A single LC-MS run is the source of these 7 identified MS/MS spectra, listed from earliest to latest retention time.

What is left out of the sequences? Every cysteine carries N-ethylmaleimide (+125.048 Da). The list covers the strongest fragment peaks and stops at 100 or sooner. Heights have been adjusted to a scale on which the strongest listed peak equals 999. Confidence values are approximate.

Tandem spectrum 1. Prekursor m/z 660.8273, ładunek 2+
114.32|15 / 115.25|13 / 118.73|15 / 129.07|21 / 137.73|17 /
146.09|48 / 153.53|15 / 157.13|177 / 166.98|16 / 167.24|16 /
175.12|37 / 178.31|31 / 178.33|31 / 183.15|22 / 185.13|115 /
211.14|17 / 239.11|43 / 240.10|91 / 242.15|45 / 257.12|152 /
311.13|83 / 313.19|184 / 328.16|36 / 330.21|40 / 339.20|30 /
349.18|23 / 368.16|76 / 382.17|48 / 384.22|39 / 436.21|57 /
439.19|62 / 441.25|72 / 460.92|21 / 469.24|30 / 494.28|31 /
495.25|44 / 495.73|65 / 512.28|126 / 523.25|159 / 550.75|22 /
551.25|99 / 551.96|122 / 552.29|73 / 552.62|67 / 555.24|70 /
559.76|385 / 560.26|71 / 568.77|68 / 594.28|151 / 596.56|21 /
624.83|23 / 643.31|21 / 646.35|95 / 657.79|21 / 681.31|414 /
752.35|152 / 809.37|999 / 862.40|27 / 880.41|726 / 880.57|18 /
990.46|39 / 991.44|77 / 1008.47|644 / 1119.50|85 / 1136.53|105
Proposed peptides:
  ALQQAGASASSSSR (prob. 99%)
Calculated mass: 1319.6430 Da
Mass error: -2.2 ppm
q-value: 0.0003
Residues the ladder does not order: A1-L2
Peak assignments: 175.12 is y1, 349.18 is y3, 436.21 is y4, 523.25 is y5, 594.28 is y6, 681.31 is y7, 752.35 is y8, 809.37 is y9, 880.41 is y10, 1008.47 is y11, 1136.53 is y12, 568.77 is y12^2+, 185.13 is b2, 313.19 is b3, 441.25 is b4, 512.28 is b5, 862.40 is y10-H2O, 990.46 is y11-H2O, 991.44 is y11-NH3, 495.73 is y11-H2O^2+, 1119.50 is y12-NH3, 559.76 is y12-H2O^2+, 560.26 is y12-NH3^2+, 494.28 is b5-H2O, 495.25 is b5-NH3, 157.13 is a2, 129.07 is internal-AG, 242.15 is internal-LQ, 257.12 is internal-QQ, 328.16 is internal-QQA

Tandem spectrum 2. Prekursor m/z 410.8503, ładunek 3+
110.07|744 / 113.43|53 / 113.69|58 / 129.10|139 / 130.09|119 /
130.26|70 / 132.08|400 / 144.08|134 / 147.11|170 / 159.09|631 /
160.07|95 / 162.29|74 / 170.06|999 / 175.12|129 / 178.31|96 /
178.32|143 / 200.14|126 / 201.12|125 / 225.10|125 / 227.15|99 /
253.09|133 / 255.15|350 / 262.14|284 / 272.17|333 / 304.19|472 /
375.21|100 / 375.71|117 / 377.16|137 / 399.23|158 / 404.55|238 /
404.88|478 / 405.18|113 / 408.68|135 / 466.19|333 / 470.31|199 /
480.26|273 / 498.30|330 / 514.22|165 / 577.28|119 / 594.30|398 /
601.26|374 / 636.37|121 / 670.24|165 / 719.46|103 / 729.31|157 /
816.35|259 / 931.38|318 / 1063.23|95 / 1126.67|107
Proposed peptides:
  WIDSQSHDDK (prob. 99%)
Calculated mass: 1229.5313 Da
Mass error: -1.8 ppm
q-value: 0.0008
Residues the ladder does not order: W1-I2
Peak assignments: 147.11 is y1, 262.14 is y2, 377.16 is y3, 514.22 is y4, 601.26 is y5, 729.31 is y6, 816.35 is y7, 408.68 is y7^2+, 931.38 is y8, 466.19 is y8^2+, 129.10 is y1-H2O, 130.09 is y1-NH3, 272.17 is a2, 405.18 is precursor-NH3^3+, 110.07 is imm H, 159.09 is imm W
Likely co-fragmented peptide: IREVHNSFAR (3+, m/z 410.22): 175.12 is y1, 399.23 is b3, 480.26 is y4, 498.30 is b4, 594.30 is y5

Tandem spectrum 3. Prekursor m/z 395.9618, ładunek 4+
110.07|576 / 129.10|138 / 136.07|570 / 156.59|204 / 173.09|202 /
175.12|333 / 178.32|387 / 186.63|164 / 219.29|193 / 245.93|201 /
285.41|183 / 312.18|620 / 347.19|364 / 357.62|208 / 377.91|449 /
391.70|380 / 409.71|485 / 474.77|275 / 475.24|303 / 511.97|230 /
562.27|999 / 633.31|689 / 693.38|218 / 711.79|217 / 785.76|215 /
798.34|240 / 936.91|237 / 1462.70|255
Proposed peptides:
  KAELHQQLASYHR (prob. 90%)
Calculated mass: 1579.8219 Da
Mass error: -2.4 ppm
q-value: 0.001
Residues the ladder does not order: K1-L8
Peak assignments: 175.12 is y1, 312.18 is y2, 156.59 is y2^2+, 475.24 is y3, 562.27 is y4, 633.31 is y5, 474.77 is b8^2+, 409.71 is b7-NH3^2+, 391.70 is precursor-NH3^4+, 110.07 is imm H, 136.07 is imm Y

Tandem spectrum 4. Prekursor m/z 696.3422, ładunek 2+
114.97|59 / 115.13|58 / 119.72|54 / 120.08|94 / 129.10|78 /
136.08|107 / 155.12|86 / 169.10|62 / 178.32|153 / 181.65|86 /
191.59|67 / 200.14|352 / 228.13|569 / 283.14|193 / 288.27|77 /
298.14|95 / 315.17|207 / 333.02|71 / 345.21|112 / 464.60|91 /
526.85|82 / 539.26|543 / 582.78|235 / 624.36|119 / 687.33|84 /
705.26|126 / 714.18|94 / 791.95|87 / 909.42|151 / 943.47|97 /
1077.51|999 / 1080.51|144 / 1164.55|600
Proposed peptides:
  NLSPAEQEQTFK (prob. 90%)
Calculated mass: 1390.6729 Da
Mass error: -2.2 ppm
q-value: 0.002
Residues the ladder does not order: N1-L2, P4-A5, E6-K12
Peak assignments: 909.42 is y7, 1077.51 is y9, 539.26 is y9^2+, 1164.55 is y10, 582.78 is y10^2+, 228.13 is b2, 315.17 is b3, 129.10 is y1-H2O, 298.14 is b3-NH3, 200.14 is a2, 687.33 is precursor-H2O^2+, 120.08 is imm F

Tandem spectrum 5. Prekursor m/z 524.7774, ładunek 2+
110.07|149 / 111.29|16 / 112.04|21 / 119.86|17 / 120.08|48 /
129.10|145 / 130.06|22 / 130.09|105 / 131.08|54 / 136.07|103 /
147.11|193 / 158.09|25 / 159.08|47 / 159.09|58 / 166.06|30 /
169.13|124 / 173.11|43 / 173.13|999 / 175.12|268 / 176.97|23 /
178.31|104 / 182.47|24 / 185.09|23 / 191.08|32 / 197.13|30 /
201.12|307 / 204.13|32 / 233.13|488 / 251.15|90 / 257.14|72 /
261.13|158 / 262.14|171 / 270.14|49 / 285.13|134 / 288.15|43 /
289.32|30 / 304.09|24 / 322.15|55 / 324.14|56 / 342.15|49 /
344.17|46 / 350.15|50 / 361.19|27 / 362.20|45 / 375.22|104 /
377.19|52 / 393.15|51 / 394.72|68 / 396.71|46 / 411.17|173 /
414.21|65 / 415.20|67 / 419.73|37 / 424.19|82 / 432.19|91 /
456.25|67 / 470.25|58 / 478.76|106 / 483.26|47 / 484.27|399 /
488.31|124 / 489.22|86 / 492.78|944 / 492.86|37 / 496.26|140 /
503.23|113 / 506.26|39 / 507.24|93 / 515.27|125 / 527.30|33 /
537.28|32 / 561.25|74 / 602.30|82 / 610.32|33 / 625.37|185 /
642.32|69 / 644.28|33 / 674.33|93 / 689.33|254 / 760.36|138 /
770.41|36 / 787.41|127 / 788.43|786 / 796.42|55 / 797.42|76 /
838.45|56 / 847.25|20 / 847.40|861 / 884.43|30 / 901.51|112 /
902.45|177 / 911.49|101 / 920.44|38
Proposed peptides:
  M[Oxidation]IYHLLDK (prob. 99%)
Calculated mass: 1047.5423 Da
Mass error: -2.0 ppm
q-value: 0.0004
Residues the ladder does not order: none
Peak assignments: 147.11 is y1, 262.14 is y2, 375.22 is y3, 488.31 is y4, 625.37 is y5, 788.43 is y6, 394.72 is y6^2+, 901.51 is y7, 261.13 is b2, 424.19 is b3, 561.25 is b4, 674.33 is b5, 787.41 is b6, 902.45 is b7, 129.10 is y1-H2O, 130.09 is y1-NH3, 770.41 is y6-H2O, 197.13 is b2-CH4SO, 838.45 is b7-CH4SO, 884.43 is b7-H2O, 233.13 is a2, 492.78 is precursor-CH4SO^2+, 414.21 is internal-IYH, 527.30 is internal-IYHL, 110.07 is imm H, 136.07 is imm Y

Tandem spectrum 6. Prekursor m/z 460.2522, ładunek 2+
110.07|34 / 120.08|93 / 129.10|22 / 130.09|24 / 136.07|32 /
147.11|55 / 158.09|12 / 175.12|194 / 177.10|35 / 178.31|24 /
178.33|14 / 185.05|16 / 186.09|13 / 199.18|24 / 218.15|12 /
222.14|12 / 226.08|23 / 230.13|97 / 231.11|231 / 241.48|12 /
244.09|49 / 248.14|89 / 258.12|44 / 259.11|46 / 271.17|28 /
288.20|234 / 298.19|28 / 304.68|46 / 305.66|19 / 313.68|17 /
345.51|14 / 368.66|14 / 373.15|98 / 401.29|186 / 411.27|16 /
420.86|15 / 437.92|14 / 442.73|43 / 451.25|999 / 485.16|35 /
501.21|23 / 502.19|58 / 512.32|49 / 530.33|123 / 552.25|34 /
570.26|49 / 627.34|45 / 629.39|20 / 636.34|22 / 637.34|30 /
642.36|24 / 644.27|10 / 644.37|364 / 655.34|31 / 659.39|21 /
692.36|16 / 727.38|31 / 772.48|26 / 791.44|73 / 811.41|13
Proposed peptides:
  QFNEILR (prob. 99%)
Calculated mass: 918.4923 Da
Mass error: -2.7 ppm
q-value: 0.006
Residues the ladder does not order: none
Peak assignments: 175.12 is y1, 288.20 is y2, 401.29 is y3, 530.33 is y4, 644.37 is y5, 791.44 is y6, 158.09 is y1-NH3, 271.17 is y2-NH3, 512.32 is y4-H2O, 627.34 is y5-NH3, 313.68 is y5-H2O^2+, 258.12 is b2-H2O, 259.11 is b2-NH3, 373.15 is b3-NH3, 501.21 is b4-H2O, 502.19 is b4-NH3, 727.38 is b6-H2O, 248.14 is a2, 451.25 is precursor-H2O^2+, 226.08 is internal-NE-H2O, 244.09 is internal-NE, 120.08 is imm F

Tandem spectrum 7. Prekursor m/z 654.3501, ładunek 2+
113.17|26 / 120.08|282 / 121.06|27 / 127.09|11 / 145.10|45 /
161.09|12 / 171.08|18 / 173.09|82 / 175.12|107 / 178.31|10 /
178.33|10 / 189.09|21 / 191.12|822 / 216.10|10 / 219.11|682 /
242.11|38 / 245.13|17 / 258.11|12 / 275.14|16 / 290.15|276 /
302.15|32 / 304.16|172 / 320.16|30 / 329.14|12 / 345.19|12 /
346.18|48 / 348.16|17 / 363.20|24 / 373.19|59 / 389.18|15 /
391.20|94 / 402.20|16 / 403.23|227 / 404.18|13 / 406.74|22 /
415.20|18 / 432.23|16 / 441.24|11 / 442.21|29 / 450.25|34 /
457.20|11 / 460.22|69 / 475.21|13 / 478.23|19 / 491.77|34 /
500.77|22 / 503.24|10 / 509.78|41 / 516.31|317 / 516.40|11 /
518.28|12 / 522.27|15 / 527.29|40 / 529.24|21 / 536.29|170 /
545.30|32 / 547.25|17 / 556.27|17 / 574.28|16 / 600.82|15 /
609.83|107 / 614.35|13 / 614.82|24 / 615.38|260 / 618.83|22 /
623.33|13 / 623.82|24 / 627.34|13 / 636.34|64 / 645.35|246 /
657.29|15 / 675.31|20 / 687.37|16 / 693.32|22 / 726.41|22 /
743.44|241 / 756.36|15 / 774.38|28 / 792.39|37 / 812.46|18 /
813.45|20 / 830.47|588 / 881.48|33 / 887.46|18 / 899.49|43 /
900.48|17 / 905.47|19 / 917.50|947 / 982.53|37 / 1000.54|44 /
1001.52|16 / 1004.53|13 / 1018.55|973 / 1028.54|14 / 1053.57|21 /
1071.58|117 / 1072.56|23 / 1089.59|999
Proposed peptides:
  AFATSSQVLVER (prob. 99%)
Calculated mass: 1306.6881 Da
Mass error: -1.9 ppm
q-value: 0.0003
Residues the ladder does not order: none
Peak assignments: 175.12 is y1, 304.16 is y2, 403.23 is y3, 516.31 is y4, 615.38 is y5, 743.44 is y6, 830.47 is y7, 917.50 is y8, 1018.55 is y9, 509.78 is y9^2+, 1089.59 is y10, 545.30 is y10^2+, 618.83 is y11^2+, 219.11 is b2, 290.15 is b3, 391.20 is b4, 478.23 is b5, 693.32 is b7, 792.39 is b8, 905.47 is b9, 1004.53 is b10, 726.41 is y6-NH3, 812.46 is y7-H2O, 813.45 is y7-NH3, 406.74 is y7-H2O^2+, 899.49 is y8-H2O, 900.48 is y8-NH3, 450.25 is y8-H2O^2+, 1000.54 is y9-H2O, 1001.52 is y9-NH3, 500.77 is y9-H2O^2+, 1071.58 is y10-H2O, 1072.56 is y10-NH3, 536.29 is y10-H2O^2+, 609.83 is y11-H2O^2+, 373.19 is b4-H2O, 460.22 is b5-H2O, 547.25 is b6-H2O, 675.31 is b7-H2O, 774.38 is b8-H2O, 887.46 is b9-H2O, 191.12 is a2, 363.20 is a4, 645.35 is precursor-H2O^2+, 145.10 is internal-AT-CO, 161.09 is internal-TS-CO, 171.08 is internal-TS-H2O, 173.09 is internal-AT, 189.09 is internal-TS, 216.10 is internal-SQ, 302.15 is internal-FAT-H2O, 320.16 is internal-FAT, 402.20 is internal-SSQV, 404.18 is internal-TSSQ, 120.08 is imm F

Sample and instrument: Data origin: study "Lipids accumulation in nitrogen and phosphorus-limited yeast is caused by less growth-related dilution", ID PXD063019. The study covers Yarrowia lipolytica and Rhodotorula toruloides. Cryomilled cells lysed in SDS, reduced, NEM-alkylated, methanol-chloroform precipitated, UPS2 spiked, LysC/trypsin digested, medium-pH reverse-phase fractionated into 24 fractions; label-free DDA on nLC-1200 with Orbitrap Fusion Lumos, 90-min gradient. The protease used was trypsin. Fragmentation by HCD.